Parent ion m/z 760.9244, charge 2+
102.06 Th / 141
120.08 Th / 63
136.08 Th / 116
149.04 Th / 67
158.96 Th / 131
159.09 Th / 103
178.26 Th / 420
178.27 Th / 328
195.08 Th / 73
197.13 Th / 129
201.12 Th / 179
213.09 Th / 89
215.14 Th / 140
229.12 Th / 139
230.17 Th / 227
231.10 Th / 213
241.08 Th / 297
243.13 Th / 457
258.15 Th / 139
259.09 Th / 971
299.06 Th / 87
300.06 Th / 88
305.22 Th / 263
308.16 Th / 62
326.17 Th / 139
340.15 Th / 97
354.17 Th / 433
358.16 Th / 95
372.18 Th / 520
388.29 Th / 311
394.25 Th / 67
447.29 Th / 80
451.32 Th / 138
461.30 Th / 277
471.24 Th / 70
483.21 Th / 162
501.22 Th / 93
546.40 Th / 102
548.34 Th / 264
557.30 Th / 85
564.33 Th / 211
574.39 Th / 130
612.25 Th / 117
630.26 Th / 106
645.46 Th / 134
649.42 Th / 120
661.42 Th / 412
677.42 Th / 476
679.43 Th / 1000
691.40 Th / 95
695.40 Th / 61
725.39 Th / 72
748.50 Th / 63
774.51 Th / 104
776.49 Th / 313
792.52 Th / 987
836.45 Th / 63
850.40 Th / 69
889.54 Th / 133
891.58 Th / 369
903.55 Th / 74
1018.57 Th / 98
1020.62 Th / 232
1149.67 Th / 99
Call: EELEEVIK(tmtpro)DI (secure, 99%)
Formula: C61[13C]7H114N12[15N]2O24 | Precursor mass error: +2.4 ppm | Share of listed intensity explained: 60% | Bond coverage: 6 of 9 | Stretches of unproven order: K8-I10
Matched peaks: y3 679.43 | y4 792.52 | b2 259.09 | b3 372.18 | internal-EL 243.13 | b3-18 354.17 | y3-18 661.42 | y5 891.58 | b2-18 241.08 | internal-K(tmtpro)D 548.34 | cleaved tag 305.22 | y6 1020.62 | a2 231.10 | b4-18 483.21 | a1 102.06 | internal-EL-28 215.14 | y2-18 229.12 | internal-VIK(tmtpro) 645.46 | b5-18 612.25 | b5 630.26 | y4-18 774.51 | internal-IK(tmtpro) 546.40 | y7 1149.67 | internal-EEV-18 340.15 | internal-EEV 358.16 | b4 501.22 | internal-LEEV 471.24

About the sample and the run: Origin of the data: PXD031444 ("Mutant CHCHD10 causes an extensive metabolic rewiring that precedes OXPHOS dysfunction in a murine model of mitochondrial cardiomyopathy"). The biological source of the sample is Mus musculus. Sample conditions: material: heart. Protease used: trypsin. The instrument in this experiment was Orbitrap Fusion Lumos; ions were fragmented by HCD.